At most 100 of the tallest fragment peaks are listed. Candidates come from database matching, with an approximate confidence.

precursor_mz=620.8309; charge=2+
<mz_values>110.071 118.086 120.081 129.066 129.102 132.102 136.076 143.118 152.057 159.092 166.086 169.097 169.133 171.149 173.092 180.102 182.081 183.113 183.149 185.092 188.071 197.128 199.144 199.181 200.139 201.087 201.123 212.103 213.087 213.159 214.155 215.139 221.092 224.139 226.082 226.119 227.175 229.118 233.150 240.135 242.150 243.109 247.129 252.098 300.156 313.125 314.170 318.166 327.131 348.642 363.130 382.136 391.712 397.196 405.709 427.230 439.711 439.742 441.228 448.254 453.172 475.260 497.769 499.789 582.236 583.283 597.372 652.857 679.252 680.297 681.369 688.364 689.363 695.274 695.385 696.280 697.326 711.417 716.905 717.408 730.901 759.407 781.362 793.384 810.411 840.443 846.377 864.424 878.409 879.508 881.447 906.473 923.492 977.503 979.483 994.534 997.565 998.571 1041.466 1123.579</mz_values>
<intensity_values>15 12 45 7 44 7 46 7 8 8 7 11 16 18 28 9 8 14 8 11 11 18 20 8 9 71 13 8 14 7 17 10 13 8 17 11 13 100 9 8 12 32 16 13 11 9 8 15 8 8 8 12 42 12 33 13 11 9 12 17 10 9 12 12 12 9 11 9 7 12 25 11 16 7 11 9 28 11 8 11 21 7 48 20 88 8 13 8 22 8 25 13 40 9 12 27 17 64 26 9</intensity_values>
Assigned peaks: 118.086 y1 +V, 247.129 y2 +E, 318.166 y3 +A, 213.087 b2 +DP, 327.131 b3 +N, 583.283 b5 +KQ, 697.326 b6 +N, 810.411 b7 +L, 405.709 b7++, 923.492 b8 +I, 994.534 b9 +A, 497.769 b9++, 1123.579 b10 +E, 229.118 y2-H2O, 300.156 y3-H2O, 680.297 b6-NH3, 793.384 b7-NH3, 397.196 b7-NH3++, 906.473 b8-NH3, 977.503 b9-NH3, 185.092 a2, 314.170 IAE internal, 695.385 PNKQNL internal
Interpretation: DPNKQNLIAEV
Match confidence: firm
PTMs: none | Explained intensity: 30% | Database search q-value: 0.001 | From protein: Carbamoyl-phosphate synthase [ammonia], mitochondrial (CPS1, P31327) | Species: Homo sapiens | Neutral mass: 1239.647 Da | Order taken from the database: D1-P2, K4-Q5

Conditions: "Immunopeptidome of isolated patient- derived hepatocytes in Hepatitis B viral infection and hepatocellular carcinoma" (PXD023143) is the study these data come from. Biological source: Homo sapiens. Recorded for this sample: extract: HLA-I bound peptides (immunoprecipitation). Proteolytic digestion was not part of the sample preparation. Fragmentation was carried out by HCD, with Orbitrap Fusion Lumos as the instrument.